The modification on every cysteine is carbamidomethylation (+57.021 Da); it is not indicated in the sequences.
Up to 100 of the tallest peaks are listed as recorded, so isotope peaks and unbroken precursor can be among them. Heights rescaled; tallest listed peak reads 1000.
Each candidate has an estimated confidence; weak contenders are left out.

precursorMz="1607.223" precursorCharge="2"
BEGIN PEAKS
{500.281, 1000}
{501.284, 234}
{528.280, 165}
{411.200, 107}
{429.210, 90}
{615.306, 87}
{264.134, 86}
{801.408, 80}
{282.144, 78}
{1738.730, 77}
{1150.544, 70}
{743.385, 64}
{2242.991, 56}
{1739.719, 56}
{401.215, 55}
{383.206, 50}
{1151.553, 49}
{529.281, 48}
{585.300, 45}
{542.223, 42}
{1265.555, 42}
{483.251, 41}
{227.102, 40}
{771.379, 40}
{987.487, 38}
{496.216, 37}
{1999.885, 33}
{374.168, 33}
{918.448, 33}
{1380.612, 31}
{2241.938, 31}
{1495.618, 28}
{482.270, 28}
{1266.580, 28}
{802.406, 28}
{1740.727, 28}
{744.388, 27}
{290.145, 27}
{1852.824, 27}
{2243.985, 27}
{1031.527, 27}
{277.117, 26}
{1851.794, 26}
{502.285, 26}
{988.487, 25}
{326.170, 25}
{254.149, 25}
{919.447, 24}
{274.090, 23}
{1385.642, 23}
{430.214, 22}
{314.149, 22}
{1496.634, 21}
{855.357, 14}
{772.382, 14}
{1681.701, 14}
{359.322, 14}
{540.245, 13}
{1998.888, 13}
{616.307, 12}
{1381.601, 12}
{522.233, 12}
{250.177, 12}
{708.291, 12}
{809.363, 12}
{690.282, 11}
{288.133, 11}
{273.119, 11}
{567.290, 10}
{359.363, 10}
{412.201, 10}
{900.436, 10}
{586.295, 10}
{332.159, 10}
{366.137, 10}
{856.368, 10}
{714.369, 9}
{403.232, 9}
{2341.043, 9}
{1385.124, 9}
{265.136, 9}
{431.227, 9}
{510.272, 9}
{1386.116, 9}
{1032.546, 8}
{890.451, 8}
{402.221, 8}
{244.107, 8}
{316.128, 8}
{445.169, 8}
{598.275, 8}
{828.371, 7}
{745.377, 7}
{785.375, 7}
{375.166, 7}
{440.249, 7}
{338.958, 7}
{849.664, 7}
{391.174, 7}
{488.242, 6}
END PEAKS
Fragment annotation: [(227.102, "internal EP"), (244.107, "internal GW"), (264.134, "internal PPS-18"), (265.136, "internal PPS-18 M+1"), (273.119, "y2-17"), (277.117, "internal FE"), (282.144, "internal PPS"), (288.133, "a3"), (290.145, "y2"), (314.149, "internal PSF-18"), (316.128, "b3"), (326.170, "internal DPL"), (332.159, "internal PSF"), (374.168, "internal FEP"), (391.174, "internal GWF"), (403.232, "y3"), (429.210, "internal PPSF"), (430.214, "internal PPSF M+1"), (431.227, "internal PSFV"), (445.169, "b4"), (482.270, "y4-18"), (483.251, "y4-17"), (500.281, "y4"), (501.284, "y4 M+1"), (502.285, "y4 M+2"), (528.280, "internal PPSFV"), (529.281, "internal PPSFV M+1"), (542.223, "b5"), (585.300, "internal PPSFVG"), (598.275, "y5-17"), (615.306, "y5"), (616.307, "y5 M+1"), (708.291, "b7-18"), (714.369, "y6"), (801.408, "y7"), (802.406, "y7 M+1"), (855.357, "b8-18"), (856.368, "b8-18 M+1"), (987.487, "y8"), (988.487, "y8 M+1"), (1150.544, "y9"), (1151.553, "y9 M+1"), (1265.555, "y10"), (1380.612, "y11"), (1385.124, "y23^2+"), (1495.618, "y12"), (1681.701, "y13"), (1738.730, "y14"), (1739.719, "y14 M+1"), (1740.727, "y14 M+2"), (1851.794, "y15"), (1998.888, "y16"), (2241.938, "y18"), (2341.043, "y19")]
Peptide candidates:
#1 (pyro)-QGFEPPSFVGWFLGWDDDYWSVDPLDR | almost certain
Modifications: cyclisation to pyroglutamate on the N-terminus; Bonds covered: 20 of 26; Taxon: Homo sapiens

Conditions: Sample: Homo sapiens. The sample: material: lymph node metastasis tissue; clinical group: metastatic melanoma; extract: unfractionated tryptic digest of tissue lysate; method: nano-LC C18, Q Exactive top10 DDA. Proteins were cut into peptides with trypsin. The method of fragmentation was HCD.